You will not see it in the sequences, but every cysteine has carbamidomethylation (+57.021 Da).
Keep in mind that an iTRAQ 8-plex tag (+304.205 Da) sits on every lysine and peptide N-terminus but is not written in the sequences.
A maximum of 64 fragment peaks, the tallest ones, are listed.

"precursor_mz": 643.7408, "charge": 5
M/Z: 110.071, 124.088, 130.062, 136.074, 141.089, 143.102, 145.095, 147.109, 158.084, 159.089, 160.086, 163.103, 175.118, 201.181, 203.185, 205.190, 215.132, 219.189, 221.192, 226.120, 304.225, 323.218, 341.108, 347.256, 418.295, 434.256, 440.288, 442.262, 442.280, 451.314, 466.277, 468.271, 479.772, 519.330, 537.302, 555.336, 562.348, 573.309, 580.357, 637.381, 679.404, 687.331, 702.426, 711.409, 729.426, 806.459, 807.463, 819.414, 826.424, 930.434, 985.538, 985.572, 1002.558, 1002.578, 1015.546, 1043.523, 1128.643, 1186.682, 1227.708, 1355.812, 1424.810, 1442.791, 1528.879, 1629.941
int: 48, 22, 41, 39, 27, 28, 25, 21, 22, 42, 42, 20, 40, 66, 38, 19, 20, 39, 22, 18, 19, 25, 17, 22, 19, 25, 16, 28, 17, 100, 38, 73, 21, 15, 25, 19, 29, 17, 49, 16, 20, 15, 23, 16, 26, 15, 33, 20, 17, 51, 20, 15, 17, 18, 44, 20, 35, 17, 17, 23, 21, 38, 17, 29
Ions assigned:
110.071,immonium H
159.089,immonium W
175.118,y(1)
442.280,b(1)
466.277,y(4)
537.302,y(9)(2+)
573.309,b(2)
729.426,y(13)(2+)
806.459,y(15)-18(2+)
930.434,b(6)
985.538,y(8)-17
1002.558,y(8)
1043.523,b(7)
1186.682,y(10)
1528.879,y(14)
1629.941,y(15)
What it could be:
1. HMDGGQIDGQEITATAVLAPWPRPPPR	strong
Precursor mass error: +0.5 ppm
Cleavages seen: 12 of 26
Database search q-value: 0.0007
Protein match: RNA-binding protein with serine-rich domain 1 (Rnps1, Q99M28)
Measured neutral mass: 3213.668 Da
Residues whose order the peaks leave open: D3-Q6, D8-I12, T15-V17, P20-R23

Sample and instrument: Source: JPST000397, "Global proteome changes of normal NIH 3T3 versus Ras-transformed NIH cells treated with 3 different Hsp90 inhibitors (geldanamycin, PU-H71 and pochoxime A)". Organism of origin: Mus musculus. Digestion protease: trypsin. Instrument for these spectra: TripleTOF 5600.